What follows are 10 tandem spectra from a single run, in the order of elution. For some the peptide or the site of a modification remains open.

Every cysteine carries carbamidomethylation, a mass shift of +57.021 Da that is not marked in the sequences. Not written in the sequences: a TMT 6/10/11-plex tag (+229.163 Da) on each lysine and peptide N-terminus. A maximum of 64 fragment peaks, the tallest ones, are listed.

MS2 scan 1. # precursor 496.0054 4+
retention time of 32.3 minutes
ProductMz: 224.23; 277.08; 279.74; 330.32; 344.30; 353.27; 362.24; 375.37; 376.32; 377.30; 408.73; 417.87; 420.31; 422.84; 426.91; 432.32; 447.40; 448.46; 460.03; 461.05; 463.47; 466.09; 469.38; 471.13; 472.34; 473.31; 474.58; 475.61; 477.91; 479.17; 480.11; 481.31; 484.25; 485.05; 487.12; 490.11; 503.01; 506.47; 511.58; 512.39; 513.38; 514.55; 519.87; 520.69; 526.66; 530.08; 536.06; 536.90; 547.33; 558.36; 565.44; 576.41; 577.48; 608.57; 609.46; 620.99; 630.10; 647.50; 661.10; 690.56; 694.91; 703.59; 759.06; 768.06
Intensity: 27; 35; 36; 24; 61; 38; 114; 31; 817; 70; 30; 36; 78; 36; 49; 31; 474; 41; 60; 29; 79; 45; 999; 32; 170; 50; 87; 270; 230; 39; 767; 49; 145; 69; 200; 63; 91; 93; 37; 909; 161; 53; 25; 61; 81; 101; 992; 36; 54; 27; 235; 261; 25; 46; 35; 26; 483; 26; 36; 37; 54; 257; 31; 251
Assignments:
376.32  y(1) +K
447.40  y(2) +A
576.41  y(3) +E
362.24  y(4)^2 +M[Oxidation]
472.34  b(7)^2
565.44  b(8)^2 +W
630.10  b(9)^2 +E
703.59  b(10)^2 +M[Oxidation]
469.38  b(10)^3
768.06  b(11)^2 +E
512.39  b(11)^3
536.06  b(12)^3 +A
377.30  y(1) 13C
448.46  y(2) 13C
577.48  y(3) 13C
Interpretation: APDGHHVWEM[Oxidation]EAK (confidence 95%)
Precursor mass error: -0.2 ppm
Intensity explained: 61%
Measured neutral mass: 1979.992 Da

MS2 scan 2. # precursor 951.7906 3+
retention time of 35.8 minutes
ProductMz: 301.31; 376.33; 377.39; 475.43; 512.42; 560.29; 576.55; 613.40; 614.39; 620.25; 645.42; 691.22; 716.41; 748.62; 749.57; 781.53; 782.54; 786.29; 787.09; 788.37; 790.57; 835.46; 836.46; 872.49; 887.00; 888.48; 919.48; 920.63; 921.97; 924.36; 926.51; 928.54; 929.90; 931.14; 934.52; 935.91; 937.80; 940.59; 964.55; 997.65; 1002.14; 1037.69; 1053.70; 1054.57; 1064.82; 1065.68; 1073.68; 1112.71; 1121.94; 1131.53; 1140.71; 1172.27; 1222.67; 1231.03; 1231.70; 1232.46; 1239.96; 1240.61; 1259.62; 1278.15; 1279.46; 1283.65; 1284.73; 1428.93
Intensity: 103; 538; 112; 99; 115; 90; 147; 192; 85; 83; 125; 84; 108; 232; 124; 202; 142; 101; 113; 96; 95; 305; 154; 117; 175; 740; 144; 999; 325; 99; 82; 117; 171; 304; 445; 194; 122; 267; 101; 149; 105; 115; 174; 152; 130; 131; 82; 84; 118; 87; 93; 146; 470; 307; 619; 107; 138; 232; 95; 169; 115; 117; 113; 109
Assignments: none
Interpretation: unknown
Measured neutral mass: 2852.350 Da

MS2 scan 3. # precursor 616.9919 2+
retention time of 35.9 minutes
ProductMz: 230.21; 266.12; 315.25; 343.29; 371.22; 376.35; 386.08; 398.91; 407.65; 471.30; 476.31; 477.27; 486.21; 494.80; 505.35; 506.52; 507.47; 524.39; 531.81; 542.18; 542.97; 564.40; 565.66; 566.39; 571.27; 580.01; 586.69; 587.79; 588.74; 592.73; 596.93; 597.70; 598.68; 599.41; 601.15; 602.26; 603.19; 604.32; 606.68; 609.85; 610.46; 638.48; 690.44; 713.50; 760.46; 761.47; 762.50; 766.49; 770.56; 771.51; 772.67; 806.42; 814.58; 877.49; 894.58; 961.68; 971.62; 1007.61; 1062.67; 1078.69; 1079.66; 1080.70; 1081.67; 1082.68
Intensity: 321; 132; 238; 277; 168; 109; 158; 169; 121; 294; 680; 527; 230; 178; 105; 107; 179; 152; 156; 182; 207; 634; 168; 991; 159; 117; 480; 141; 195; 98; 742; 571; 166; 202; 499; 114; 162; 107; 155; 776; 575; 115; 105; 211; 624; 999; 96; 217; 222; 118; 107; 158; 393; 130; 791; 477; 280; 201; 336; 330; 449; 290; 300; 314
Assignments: none
Interpretation: no peptide assigned
Measured neutral mass: 1231.969 Da

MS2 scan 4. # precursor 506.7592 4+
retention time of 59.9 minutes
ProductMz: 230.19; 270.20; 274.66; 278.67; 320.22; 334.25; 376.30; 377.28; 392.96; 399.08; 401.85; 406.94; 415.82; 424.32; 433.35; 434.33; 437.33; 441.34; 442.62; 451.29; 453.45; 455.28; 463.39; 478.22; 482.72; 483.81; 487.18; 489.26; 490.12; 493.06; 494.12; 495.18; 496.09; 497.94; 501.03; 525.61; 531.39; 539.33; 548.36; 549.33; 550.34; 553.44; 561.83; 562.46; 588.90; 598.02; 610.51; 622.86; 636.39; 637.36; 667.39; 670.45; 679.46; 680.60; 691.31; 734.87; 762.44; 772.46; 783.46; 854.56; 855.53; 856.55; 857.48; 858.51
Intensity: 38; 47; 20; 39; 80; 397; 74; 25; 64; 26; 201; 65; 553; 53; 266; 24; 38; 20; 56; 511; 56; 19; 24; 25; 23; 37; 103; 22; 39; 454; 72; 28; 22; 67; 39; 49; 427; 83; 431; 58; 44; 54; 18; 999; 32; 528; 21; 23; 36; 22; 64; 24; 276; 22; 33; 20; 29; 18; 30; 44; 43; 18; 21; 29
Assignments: none
Interpretation: no reliable match
Measured neutral mass: 2023.008 Da

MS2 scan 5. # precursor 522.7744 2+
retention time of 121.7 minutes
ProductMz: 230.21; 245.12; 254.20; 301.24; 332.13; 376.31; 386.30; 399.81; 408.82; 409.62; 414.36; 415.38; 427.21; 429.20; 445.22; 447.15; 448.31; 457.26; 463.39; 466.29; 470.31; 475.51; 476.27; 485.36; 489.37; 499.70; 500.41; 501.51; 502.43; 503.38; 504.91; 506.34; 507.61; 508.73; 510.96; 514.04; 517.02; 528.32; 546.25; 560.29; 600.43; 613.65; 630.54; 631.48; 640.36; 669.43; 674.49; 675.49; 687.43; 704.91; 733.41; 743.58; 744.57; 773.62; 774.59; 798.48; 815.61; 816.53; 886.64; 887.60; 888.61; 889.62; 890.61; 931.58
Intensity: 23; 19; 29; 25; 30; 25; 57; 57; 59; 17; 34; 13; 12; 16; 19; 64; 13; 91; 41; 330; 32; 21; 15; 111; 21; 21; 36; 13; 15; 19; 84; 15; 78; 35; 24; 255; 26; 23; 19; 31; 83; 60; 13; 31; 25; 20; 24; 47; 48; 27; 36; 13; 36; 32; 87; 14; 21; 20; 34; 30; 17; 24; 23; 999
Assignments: none
Interpretation: not identified
Measured neutral mass: 1043.534 Da

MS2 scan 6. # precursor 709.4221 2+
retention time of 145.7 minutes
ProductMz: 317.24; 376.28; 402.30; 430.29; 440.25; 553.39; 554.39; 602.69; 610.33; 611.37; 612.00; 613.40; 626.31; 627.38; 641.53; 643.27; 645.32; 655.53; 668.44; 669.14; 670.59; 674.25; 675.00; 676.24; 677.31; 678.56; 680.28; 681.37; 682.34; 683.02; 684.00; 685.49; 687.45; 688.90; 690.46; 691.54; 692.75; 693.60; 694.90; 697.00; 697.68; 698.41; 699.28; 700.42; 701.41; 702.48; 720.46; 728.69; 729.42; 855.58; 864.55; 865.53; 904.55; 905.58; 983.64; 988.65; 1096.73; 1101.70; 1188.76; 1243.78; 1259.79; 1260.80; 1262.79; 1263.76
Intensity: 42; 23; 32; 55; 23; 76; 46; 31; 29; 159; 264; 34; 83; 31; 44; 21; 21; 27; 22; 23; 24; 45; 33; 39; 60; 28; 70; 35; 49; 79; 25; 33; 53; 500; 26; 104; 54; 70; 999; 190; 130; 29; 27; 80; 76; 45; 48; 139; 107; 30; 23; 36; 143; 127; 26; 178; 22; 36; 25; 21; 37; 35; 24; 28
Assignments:
988.65  y(8)
1101.70  y(9) +L
317.24  b(1) +S
430.29  b(2) +L
655.53  b(4) +PQ
855.58  b(6) +SI
983.64  b(7) +Q
1096.73  b(8) +L
1243.78  b(9) +F
402.30  a(2)
700.42  p-18^2
Interpretation: SLPQSIQLFR (confidence 90%)
Precursor mass error: +0.3 ppm
Intensity explained: 11%
Measured neutral mass: 1416.830 Da

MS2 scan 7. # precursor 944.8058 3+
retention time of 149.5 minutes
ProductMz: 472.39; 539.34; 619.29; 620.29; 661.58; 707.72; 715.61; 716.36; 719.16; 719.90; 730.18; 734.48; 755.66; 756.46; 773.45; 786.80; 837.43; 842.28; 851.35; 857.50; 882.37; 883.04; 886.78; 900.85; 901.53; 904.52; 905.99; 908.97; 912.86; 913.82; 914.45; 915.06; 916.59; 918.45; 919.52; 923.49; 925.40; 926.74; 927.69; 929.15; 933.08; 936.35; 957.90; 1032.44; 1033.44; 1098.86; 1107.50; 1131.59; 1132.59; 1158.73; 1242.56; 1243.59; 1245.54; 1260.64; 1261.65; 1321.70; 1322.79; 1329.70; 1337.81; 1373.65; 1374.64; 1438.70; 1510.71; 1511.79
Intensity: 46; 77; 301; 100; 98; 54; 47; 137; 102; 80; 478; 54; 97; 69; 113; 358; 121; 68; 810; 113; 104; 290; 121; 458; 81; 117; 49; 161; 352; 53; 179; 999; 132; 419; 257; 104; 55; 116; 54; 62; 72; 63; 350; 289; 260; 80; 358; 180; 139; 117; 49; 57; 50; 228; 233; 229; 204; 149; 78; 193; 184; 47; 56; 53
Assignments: none
Interpretation: not identified
Measured neutral mass: 2831.396 Da

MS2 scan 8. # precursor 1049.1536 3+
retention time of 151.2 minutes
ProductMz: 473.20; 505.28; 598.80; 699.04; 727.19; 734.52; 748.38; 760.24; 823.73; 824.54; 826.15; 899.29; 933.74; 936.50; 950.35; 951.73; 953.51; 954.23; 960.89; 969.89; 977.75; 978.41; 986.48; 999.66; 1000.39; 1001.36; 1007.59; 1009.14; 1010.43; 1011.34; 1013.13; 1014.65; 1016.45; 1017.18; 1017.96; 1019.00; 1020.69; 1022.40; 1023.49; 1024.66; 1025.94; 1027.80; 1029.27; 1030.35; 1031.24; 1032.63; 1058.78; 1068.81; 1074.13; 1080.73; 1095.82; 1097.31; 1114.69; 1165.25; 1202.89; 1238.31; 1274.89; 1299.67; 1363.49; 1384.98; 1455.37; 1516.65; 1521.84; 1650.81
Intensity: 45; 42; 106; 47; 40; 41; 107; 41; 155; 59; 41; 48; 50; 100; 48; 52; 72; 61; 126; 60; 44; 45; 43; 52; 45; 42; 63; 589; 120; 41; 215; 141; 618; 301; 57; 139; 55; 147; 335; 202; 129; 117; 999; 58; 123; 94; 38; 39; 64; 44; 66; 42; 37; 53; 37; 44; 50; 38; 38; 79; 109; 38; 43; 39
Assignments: none
Interpretation: unidentified
Measured neutral mass: 3144.439 Da

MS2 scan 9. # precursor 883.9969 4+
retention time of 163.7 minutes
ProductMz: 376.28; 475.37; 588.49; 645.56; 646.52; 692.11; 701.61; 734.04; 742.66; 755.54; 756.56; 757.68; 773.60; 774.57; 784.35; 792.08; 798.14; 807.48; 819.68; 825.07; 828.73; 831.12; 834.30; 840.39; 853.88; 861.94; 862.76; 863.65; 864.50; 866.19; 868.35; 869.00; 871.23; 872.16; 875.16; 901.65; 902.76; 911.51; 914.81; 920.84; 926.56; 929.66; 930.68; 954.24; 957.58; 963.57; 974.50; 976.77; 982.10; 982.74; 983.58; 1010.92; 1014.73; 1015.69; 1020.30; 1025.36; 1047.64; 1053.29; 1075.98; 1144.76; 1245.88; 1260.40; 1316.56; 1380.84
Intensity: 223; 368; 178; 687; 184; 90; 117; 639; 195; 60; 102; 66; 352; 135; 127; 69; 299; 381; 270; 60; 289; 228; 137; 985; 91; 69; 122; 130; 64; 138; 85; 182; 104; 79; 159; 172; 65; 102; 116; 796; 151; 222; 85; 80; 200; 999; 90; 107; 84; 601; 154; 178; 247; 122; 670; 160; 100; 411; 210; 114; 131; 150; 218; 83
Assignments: none
Interpretation: no reliable match
Measured neutral mass: 3531.958 Da

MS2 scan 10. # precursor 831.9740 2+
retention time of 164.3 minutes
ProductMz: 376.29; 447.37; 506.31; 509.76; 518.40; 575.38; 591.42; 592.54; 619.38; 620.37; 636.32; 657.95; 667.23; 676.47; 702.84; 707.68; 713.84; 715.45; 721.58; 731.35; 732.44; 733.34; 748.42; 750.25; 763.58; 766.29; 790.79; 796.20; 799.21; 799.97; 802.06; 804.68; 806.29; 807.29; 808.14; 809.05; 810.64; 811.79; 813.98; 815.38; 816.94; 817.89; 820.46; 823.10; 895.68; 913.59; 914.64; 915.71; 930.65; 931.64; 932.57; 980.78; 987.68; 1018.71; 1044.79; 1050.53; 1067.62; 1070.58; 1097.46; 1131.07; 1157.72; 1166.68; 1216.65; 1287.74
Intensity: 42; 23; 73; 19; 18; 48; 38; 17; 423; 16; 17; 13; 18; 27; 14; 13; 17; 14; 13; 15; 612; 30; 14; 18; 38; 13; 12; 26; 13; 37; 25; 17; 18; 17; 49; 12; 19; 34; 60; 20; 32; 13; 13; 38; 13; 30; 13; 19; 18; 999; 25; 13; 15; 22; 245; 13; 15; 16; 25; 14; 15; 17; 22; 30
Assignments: none
Interpretation: no peptide assigned
Measured neutral mass: 1661.933 Da

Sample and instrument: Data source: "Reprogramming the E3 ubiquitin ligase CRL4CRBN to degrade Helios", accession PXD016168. Sample from Homo sapiens. The sample: run type: fraction series; strain: Jurkat; material: cells; health: T-cell acute lymphoblastic leukemia cell line; time: 4 hours; tmt channels: vehicle (DMSO) x3, ALV1 1 µM, ALV2 1 µM; fraction: 21. The proteins were cleaved with trypsin. Mass spectrometer: Orbitrap Fusion Lumos. Fragmentation method: CID. Fragment tolerance: 0.5 m/z.